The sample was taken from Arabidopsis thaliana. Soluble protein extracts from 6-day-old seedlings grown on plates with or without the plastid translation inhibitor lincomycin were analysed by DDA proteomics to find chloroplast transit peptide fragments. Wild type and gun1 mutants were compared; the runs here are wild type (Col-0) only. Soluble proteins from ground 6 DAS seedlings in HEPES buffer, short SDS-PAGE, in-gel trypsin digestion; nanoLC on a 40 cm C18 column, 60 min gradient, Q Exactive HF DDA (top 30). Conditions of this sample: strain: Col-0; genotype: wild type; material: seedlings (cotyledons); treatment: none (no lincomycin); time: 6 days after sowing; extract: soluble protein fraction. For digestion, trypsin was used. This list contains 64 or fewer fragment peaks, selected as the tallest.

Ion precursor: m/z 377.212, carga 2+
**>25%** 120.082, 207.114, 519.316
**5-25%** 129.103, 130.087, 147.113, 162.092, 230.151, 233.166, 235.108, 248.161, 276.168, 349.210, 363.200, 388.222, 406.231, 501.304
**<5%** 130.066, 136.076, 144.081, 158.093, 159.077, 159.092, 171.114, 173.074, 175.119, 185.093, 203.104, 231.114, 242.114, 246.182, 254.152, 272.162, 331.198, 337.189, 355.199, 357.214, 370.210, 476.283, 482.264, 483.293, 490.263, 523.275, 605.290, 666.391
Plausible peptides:
- SFIGTTK (prob. 99%)
Modifications: none | Formula: C34H56N8O11 | Intensity explained: 80% | Cleavages seen: 6 of 6 | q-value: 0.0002 | From protein: Adenylosuccinate synthetase, chloroplastic (PURA, Q96529) | Taxon: Arabidopsis thaliana | Residues the ladder does not order: none
Assignments: immonium F (120.082) | y1-H2O (129.103) | y1-NH3 (130.087) | y1 (147.113) | internal GT (159.077) | internal IG (171.114) | internal TT-H2O (185.093) | internal TT (203.104) | a2 (207.114) | y2-H2O (230.151) | b2 (235.108) | y2 (248.161) | internal IGT-H2O (254.152) | internal IGT (272.162) | y3-H2O (331.198) | y3 (349.210) | y4-H2O (388.222) | y4 (406.231) | y5-H2O (501.304) | y5 (519.316) | y6 (666.391)